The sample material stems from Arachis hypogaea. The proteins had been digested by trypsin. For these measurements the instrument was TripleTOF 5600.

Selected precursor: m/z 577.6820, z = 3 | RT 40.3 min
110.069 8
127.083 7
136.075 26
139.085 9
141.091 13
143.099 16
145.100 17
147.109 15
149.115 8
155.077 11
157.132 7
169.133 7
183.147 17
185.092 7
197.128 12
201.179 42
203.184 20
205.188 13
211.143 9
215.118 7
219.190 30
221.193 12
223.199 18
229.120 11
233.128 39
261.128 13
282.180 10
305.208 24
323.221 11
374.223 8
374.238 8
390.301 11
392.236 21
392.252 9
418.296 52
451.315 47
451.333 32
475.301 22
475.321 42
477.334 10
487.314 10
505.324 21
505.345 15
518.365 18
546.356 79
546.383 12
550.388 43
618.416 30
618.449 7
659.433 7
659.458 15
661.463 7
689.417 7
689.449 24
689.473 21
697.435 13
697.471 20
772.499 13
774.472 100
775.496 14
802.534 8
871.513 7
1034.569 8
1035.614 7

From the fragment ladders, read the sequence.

The 3+ precursor at m/z 577.6820 corresponds to a neutral mass of 1730.024 Da.

b ions, from the N-terminus, starting at a proton (1.007):
b1 418.296: +417.289 = L/I with the terminal +304.21
b2 475.321: +57.025 = G
b3 546.356: +71.035 = A
b4 659.433: +113.077 = L/I
b5 774.472: +115.039 = D
b6 871.513: +97.041 = P
b7 1034.569: +163.056 = Y
Whole peptide (MH+, less water) minus the last b ion: 678.45 = unidentified residues

Together the steps give [+304.2054]-LGALDPY<gap 678.45>, with each open stretch written as its mass. I and L are not distinguished.

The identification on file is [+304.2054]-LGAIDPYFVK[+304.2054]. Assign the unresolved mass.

678.45 = FVK[+304.2054] (calculated 678.437)
Calculated mass 1730.023 Da; observed 1730.024 Da.

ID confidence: 99%
Matched peaks: y1 at 451.315 | y2 at 550.388 | b1 at 418.296 | b2 at 475.321 | b3 at 546.356 | b4 at 659.433 | b5 at 774.472 | b6 at 871.513 | b7 at 1034.569 | a1 at 390.301 | a3 at 518.365 | imm. Y at 136.075